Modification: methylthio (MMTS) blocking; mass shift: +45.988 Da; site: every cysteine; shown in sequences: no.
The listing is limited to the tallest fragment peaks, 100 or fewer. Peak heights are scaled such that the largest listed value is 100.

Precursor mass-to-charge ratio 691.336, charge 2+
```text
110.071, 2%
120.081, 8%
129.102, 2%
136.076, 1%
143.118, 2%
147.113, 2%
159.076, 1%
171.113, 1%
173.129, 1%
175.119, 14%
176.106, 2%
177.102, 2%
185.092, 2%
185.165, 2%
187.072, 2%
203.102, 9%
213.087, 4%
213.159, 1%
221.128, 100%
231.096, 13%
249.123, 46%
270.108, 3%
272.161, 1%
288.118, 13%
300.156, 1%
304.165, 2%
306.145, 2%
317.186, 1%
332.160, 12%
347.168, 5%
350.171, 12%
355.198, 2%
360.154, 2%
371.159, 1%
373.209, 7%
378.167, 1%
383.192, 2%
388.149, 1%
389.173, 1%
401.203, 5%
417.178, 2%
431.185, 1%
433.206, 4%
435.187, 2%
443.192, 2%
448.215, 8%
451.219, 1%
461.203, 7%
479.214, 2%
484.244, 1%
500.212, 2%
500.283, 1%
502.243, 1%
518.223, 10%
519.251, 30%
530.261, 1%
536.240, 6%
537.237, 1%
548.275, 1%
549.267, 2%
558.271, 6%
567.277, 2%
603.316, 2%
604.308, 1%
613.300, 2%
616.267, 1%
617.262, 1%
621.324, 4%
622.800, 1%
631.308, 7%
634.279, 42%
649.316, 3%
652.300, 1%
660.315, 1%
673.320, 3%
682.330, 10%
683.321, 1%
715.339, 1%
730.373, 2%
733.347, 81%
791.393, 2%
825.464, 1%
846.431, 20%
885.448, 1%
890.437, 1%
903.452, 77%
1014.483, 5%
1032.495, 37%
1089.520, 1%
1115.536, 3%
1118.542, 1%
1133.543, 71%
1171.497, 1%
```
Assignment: TFTEGIVDATGDR
Match probability: 0.99
PTMs: none
Calculated mass: 1380.6521 Da
Share of listed intensity explained: 90%
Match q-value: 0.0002
Measured neutral mass: 1380.657 Da
Stretches of unproven order: T1-F2, G11-D12
Fragment ions: {"y1 +R": 175.119, "y3 +GD": 347.168, "y4 +T": 448.215, "y5 +A": 519.251, "y6 +D": 634.279, "y7 +V": 733.347, "y8 +I": 846.431, "y9 +G": 903.452, "y10 +E": 1032.495, "y11 +T": 1133.543, "y11^2+": 567.277, "b2 +TF": 249.123, "b3 +T": 350.171, "b4 +E": 479.214, "b5 +G": 536.240, "b6 +I": 649.316, "y4-NH3": 431.185, "y6-H2O": 616.267, "y7-H2O": 715.339, "y9-H2O": 885.448, "y10-H2O": 1014.483, "y11-H2O": 1115.536, "y11-H2O^2+": 558.271, "b3-H2O": 332.160, "b4-H2O": 461.203, "b5-H2O": 518.223, "b6-H2O": 631.308, "b7-H2O": 730.373, "a2": 221.128, "a4": 451.219, "a6": 621.324, "p-H2O^2+": 682.330, "GI-CO internal": 143.118, "TG internal": 159.076, "GI internal": 171.113, "IV-CO internal": 185.165, "EG internal": 187.072, "TE-CO internal": 203.102, "TE-H2O internal": 213.087, "IV internal": 213.159, "TE internal": 231.096, "TEG-H2O internal": 270.108, "TEG internal": 288.118, "EGI internal": 300.156, "FTE-H2O internal": 360.154, "FTE internal": 378.167, "TEGI internal": 401.203, "FTEG internal": 435.187, "imm F": 120.081}

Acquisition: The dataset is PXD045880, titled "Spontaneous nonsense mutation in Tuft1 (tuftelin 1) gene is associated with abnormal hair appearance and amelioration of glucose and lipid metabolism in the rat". In terms of species, the sample is from Rattus norvegicus. Sample details: strain: BXH6 recombinant inbred; material: liver; genotype: Tuft1 nonsense mutant. The protein sample was treated with trypsin for digestion. Note that the data were acquired on Orbitrap Exploris 480 with HCD fragmentation.